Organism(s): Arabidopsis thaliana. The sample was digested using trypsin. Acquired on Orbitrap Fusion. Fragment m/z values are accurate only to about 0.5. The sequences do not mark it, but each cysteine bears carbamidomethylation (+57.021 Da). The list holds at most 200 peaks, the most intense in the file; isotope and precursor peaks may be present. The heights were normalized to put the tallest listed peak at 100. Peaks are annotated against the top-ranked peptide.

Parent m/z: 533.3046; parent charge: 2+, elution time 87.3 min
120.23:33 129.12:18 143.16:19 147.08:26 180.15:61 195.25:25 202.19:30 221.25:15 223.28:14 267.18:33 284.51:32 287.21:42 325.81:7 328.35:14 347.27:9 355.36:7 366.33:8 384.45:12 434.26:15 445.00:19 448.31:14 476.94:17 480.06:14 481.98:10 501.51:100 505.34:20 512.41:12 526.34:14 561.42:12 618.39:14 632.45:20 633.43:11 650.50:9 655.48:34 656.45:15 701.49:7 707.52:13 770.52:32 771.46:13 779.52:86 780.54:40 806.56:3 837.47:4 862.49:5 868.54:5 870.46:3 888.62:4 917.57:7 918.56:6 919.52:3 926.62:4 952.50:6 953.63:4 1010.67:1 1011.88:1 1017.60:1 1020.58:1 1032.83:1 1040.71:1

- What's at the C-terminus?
  Residue: lysine (K).

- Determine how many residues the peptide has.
  Number of residues: 9.

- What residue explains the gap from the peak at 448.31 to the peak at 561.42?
  Observed 113.11, residue mass 113.08, matched to leucine or isoleucine (L/I).

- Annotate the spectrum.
  147.08 [y1+ +K], 347.27 [y3+ +SI], 448.31 [y4+ +T], 561.42 [y5+ +L], 632.45 [y6+ +A], 779.52 [y7+ +F], 926.62 [y8+ +M(+15.99)], 287.21 [b2+ +(+26.02)-IM(+15.99)], 434.26 [b3+ +F], 505.34 [b4+ +A], 618.39 [b5+ +L], 806.56 [b7+ +TS], 919.52 [b8+ +I], 129.12 [y1-H2O+], 701.49 [b6-H2O+], 120.23 [Imm-F], 633.43 [y6+ 13C], 780.54 [y7+ 13C]

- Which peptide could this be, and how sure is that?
  (+26.02)-IM(+15.99)FALTSIK [0.90]

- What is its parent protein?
  Small ribosomal subunit protein uS13z/uS13y/uS13x (RPS18A, P34788), residues 26 to 34; it is shared, with other genes numbering 2.

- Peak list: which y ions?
  y1, y3, y4, y5, y6, y7 and y8.

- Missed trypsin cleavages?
  Missed sites: 0.

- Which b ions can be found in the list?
  b2, b3, b4, b5, b7 and b8.